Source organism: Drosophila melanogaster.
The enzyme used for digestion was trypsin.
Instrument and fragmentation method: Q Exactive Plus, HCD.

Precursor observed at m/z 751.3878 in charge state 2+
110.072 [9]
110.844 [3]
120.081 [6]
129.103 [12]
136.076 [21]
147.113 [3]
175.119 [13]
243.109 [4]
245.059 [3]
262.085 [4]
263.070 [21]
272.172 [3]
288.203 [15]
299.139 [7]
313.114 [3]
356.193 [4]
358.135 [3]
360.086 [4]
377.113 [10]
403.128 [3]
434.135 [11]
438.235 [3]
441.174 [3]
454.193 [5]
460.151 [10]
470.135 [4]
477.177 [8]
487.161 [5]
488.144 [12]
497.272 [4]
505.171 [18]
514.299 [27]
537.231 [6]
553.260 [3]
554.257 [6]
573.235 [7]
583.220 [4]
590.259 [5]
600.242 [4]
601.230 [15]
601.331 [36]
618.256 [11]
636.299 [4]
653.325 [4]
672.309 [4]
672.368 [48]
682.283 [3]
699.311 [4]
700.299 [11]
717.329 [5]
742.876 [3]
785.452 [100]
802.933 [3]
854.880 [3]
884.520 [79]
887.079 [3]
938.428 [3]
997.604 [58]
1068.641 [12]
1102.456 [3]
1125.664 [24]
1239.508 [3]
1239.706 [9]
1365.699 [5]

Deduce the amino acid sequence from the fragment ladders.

The uncharged mass of the precursor at m/z 751.3878 (2+) is 1500.761 Da.

Stepping through the y ions from the C-terminus, beginning from water plus a proton (19.018):
y1 175.119: +156.101 = R
y2 288.203: +113.084 = L/I
y4 514.299: +226.096 = tentatively E + P, order unknown
y5 601.331: +87.032 = S
y6 672.368: +71.037 = A
y7 785.452: +113.084 = L/I
y8 884.520: +99.068 = V
y9 997.604: +113.084 = L/I
y10 1068.641: +71.037 = A
y11 1125.664: +57.023 = G
y12 1239.706: +114.042 = N
Gap between the last y ion and the whole peptide (MH+): 262.06 = tentatively D + M(+15.99), or M + M, order unknown

b series, N-terminal residue first, counted from a proton (1.007):
b2 263.070: +262.063 = tentatively D + M(+15.99), or M + M, order unknown
b3 377.113: +114.043 = N
b4 434.135: +57.022 = G
b5 505.171: +71.036 = A
b6 618.256: +113.085 = L/I
b7 717.329: +99.073 = V

Together the steps give [gap 262.063]NGALVLAS[gap 226.096]LR, with each open stretch written as its mass. Any L could be I.

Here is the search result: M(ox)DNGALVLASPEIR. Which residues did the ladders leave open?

M(ox)D accounts for the 262.063 gap (calc. 262.062).
PE accounts for the 226.096 gap (calc. 226.095).
Whole peptide: calculated 1500.761 Da, measured 1500.761.

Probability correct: 99%
Peak labels: 175.119 (y1) | 243.109 (internal NGA) | 245.059 (b2-H2O) | 263.070 (b2) | 288.203 (y2) | 313.114 (b3-CH4SO) | 356.193 (internal NGAL) | 358.135 (internal DNGA) | 360.086 (b3-NH3) | 377.113 (b3) | 434.135 (b4) | 441.174 (b5-CH4SO) | 477.177 (a5) | 487.161 (b5-H2O) | 488.144 (b5-NH3) | 497.272 (y4-NH3) | 505.171 (b5) | 514.299 (y4) | 554.257 (b6-CH4SO) | 590.259 (a6) | 600.242 (b6-H2O) | 601.230 (b6-NH3) | 601.331 (y5) | 618.256 (b6) | 653.325 (b7-CH4SO) | 672.368 (y6) | 699.311 (b7-H2O) | 700.299 (b7-NH3) | 717.329 (b7) | 742.876 (precursor-NH3 2+) | 785.452 (y7) | 884.520 (y8) | 997.604 (y9) | 1068.641 (y10) | 1125.664 (y11) | 1239.706 (y12)